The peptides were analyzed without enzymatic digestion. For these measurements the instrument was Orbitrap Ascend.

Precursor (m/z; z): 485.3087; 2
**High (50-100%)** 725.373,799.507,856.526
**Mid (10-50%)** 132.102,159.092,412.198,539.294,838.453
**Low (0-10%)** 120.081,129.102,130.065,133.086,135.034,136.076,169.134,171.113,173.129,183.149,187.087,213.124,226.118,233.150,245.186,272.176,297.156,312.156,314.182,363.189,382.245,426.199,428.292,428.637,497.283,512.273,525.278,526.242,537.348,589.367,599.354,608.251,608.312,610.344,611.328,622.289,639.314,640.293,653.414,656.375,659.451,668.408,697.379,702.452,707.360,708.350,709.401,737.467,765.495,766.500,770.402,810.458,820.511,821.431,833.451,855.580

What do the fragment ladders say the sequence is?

Taking the precursor at m/z 485.3087 with its charge of 2+, we get a neutral mass of 968.603 Da.

Here is the y series, read from the C-terminus and starting from water plus a proton (19.018):
y1 132.102: +113.084 = L/I
y2 233.150: +101.048 = T
y? 589.367: +356.217 = residues left unassigned
y? 702.452: +113.085 = L/I
y? 799.507: +97.055 = P
y? 856.526: +57.019 = G
Whole peptide (MH+) minus the last y ion: 113.08 = L/I

Here is the b series, read from the N-terminus and starting from a proton (1.007):
b2 171.113: +170.106 = a gap (could be A + V, or G + L/I, in either order)
b? 537.348: +366.235 = residues left unassigned
b? 737.467: +200.119 = a gap (could be L/I + S, or T + V, in either order)
The last b ion falls 214.13 short of MH+ minus water, which corresponds to a gap (could be L/I + T, in either order)

b 537.348 plus y 589.367 differs from the neutral mass plus two protons by 156.10 = R

The steps fix LGPLR<gap 200.119>TL, where a mass stands for residues that they leave open. Mass does not tell L from I, so L stands for either.

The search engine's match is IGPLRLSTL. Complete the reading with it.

LS accounts for the 200.119 gap (calc. 200.116).
The whole peptide comes to 968.602 Da, against 968.603 measured.

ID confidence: very high, 99%
Annotated peaks: y1 132.10, b2 171.11, y2 233.15, b5 537.35, y5 589.37, int. PLRLST 668.41, y6 702.45, b7 737.47, y7 799.51, b8-H2O 820.51, y8 856.53